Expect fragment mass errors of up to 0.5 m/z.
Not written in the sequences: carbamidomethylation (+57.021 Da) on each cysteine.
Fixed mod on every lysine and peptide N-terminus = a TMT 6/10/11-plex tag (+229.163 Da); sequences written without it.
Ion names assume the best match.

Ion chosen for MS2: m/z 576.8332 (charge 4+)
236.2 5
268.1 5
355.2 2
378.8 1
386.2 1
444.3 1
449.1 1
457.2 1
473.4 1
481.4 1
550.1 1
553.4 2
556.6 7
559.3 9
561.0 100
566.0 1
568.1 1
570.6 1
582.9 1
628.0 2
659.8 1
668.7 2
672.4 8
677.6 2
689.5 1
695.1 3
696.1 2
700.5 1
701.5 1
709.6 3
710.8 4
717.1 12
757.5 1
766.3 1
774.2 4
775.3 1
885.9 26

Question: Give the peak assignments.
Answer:
268.1,y4²⁺
709.6,y10²⁺
559.3,b3
774.2,b5
672.4,b8²⁺
885.9,b12²⁺
710.8,b15³⁺
775.3,b5 13C

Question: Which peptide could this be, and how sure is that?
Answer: TIDSQIVKPTIDGM(+15.99)RR, probability 0.99

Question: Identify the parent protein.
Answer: Bifunctional purine biosynthetic protein ADE5,7 (ADE57, P07244), residues 253 to 268.